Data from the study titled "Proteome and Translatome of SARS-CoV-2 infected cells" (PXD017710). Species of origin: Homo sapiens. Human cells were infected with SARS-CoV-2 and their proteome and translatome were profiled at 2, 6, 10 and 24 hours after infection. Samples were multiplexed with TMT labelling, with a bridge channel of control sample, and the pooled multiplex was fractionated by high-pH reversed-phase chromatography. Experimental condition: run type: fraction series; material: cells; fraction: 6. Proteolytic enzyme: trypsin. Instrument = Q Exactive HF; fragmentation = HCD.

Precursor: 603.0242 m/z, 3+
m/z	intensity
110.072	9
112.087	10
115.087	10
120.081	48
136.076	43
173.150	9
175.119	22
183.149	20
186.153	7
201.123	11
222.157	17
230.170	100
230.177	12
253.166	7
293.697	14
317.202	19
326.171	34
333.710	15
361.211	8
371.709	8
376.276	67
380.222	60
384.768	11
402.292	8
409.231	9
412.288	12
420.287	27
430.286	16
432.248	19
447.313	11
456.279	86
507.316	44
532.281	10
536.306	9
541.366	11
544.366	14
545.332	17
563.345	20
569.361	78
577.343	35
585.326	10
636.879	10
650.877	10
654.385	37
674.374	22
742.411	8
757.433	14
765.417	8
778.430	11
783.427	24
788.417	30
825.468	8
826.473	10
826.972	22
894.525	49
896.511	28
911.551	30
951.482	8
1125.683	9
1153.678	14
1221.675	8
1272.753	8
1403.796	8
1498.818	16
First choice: (tmt)-SLRPLDIEFMK(tmt)
Confidence in the match: leaning, 65%
Could also be: (tmt)-SLRPLDLEFMK(tmt) [doubtful, 30%]
Leucine and isoleucine cannot be told apart here.
Peaks accounted for for the leading candidate: 112.09 (R-NH3 immonium); 120.08 (F immonium); 230.17 (tag ion); 293.70 (b3^2); 317.20 (b1); 326.17 (int. PLD); 333.71 (b4-NH3^2); 376.28 (y1); 402.29 (a2); 430.29 (b2); 456.28 (b6^2); 507.32 (y2); 569.36 (b3-NH3); 577.34 (b8^2); 650.88 (b9^2); 654.39 (y3); 765.42 (y4-H2O); 783.43 (y4); 894.53 (b6-NH3); 896.51 (y5); 911.55 (b6); 1125.68 (a8); 1153.68 (b8); 1221.68 (y8)